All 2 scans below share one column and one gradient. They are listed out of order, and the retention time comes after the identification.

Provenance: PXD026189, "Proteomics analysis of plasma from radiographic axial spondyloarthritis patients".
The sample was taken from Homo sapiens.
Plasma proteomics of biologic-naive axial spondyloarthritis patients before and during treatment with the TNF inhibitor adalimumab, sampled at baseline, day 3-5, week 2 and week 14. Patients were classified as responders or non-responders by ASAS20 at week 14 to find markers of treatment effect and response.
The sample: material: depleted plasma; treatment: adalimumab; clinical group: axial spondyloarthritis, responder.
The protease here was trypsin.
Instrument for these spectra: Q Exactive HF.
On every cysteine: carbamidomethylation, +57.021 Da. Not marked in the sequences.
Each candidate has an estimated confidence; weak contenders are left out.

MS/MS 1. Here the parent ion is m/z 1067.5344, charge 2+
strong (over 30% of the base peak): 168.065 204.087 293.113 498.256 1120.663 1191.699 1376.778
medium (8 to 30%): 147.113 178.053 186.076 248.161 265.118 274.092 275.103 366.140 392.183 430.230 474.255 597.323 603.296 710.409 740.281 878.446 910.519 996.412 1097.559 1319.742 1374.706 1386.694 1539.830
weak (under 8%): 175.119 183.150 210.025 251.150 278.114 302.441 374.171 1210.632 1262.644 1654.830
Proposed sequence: EYSTNYGQAPLSLLVSYTK
Est. probability: 99%
Other candidates: -
Assigned peaks: 147.113 (y1) | 248.161 (y2) | 498.256 (y4) | 597.323 (y5) | 710.409 (y6) | 910.519 (y8) | 1120.663 (y10) | 1191.699 (y11) | 1376.778 (y13) | 1539.830 (y14) | 293.113 (b2) | 275.103 (b2-H2O) | 740.281 (b6-H2O) | 996.412 (b9-H2O) | 265.118 (a2) | 278.114 (internal-NY)
Recorded at 82.9 min

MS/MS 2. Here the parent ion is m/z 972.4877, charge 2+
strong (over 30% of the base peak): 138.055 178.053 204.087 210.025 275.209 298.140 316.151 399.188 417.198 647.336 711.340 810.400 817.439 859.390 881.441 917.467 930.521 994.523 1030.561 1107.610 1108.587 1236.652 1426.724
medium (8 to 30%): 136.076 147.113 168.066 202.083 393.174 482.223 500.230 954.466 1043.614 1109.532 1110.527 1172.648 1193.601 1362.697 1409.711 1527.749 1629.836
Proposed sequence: DSITTW[Trp->Kynurenin]EILAVSM[Oxidation]SDKK
Est. probability: 90%
Other candidates: -
Assigned peaks: 147.113 (y1) | 275.209 (y2) | 711.340 (y6) | 810.400 (y7) | 881.441 (y8) | 994.523 (y9) | 1107.610 (y10) | 1236.652 (y11) | 1426.724 (y12) | 316.151 (b3) | 417.198 (b4) | 647.336 (y6-CH4SO) | 817.439 (y8-CH4SO) | 930.521 (y9-CH4SO) | 1043.614 (y10-CH4SO) | 1172.648 (y11-CH4SO) | 1409.711 (y12-NH3) | 298.140 (b3-H2O) | 399.188 (b4-H2O) | 393.174 (internal-TTW[Trp->Kynurenin])
Recorded at 74.2 min